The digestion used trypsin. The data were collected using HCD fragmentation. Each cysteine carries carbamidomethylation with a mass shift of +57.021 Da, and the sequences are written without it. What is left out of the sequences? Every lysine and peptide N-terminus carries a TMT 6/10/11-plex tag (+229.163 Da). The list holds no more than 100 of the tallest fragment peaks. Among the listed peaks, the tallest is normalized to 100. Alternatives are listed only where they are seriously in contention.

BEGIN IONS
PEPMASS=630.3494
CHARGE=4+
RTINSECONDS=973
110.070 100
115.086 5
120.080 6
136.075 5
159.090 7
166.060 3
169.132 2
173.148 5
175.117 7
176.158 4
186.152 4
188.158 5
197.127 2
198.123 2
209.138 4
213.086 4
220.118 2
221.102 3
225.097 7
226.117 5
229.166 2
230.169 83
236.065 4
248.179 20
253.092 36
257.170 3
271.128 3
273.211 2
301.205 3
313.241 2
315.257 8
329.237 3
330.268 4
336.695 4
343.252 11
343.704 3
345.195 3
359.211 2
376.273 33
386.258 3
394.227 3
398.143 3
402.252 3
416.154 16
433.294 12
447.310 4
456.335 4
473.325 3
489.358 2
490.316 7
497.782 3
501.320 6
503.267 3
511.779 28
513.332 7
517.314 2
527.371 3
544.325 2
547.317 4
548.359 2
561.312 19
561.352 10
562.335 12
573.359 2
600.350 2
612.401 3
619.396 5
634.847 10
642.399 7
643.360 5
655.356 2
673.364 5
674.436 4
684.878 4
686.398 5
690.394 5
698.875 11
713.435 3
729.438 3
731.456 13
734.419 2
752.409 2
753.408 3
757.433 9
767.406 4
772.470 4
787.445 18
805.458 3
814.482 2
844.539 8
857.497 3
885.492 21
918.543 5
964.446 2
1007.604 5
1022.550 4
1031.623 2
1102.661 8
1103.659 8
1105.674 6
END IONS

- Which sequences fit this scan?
  ATVQGAQHVFQHVVPQEGK 99%

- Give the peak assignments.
  110.070 is imm. H; 120.080 is imm. F; 169.132 is VP-CO internal; 197.127 is VP internal; 198.123 is PQ-CO internal; 226.117 is PQ internal; 230.169 is cleaved tag; 273.211 is a1; 301.205 is b1; 336.695 is y4-H2O++; 376.273 is y1; 394.227 is y5++; 402.252 is b2; 433.294 is y2; 473.325 is a3; 501.320 is b3; 503.267 is b8-NH3++; 511.779 is b8++; 544.325 is y3-H2O; 561.312 is b9++; 562.335 is y3; 634.847 is b10++; 673.364 is y16+++; 686.398 is b5; 690.394 is y4; 698.875 is b11++; 729.438 is a6; 757.433 is b6; 767.406 is b12++; 787.445 is y5; 857.497 is a7; 885.492 is b7; 1022.550 is b8

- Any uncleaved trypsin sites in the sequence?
  Count: 0.

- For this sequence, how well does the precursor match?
  Compared with the calculated m/z (630.3537), the error amounts to -6.9 ppm.